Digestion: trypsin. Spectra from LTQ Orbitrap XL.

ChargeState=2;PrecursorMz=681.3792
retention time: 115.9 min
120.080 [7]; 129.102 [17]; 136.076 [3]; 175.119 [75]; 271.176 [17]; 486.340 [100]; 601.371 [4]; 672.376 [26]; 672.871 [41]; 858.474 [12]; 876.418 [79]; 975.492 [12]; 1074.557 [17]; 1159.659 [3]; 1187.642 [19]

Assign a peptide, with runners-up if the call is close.
#1 LSFRQEDVVIR, firm, 99%

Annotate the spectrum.
175.119 [y1] | 486.340 [y4] | 601.371 [y5] | 858.474 [y7] | 876.418 [b7] | 975.492 [b8] | 1074.557 [b9] | 1187.642 [b10] | 271.176 [y2-17] | 672.376 [parent-18^2] | 672.871 [parent-17^2] | 120.080 [imm(F)]